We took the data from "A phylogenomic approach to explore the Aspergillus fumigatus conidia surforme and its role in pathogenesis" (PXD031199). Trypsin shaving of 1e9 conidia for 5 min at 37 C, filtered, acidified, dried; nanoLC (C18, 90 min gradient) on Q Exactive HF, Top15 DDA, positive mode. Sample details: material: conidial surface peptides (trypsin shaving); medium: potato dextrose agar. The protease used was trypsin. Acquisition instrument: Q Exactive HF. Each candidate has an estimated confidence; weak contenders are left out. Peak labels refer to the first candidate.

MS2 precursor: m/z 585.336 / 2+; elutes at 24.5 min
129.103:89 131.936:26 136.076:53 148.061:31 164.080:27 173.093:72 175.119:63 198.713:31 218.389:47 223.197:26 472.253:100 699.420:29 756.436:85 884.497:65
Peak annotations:
  173.093 b2
  175.119 y1
  472.253 y4
  699.420 y6
  756.436 y7
  884.497 y8
Peptide call: TAIQGKVPAER
Reliability: 99%
Molecular formula: C50H88N16O16; Calculated monoisotopic mass: 1168.6564 Da; Matched intensity: 56%; Neutral mass: 1168.657 Da; Order not shown by the fragments: T1-A2, K6-V7, P8-E10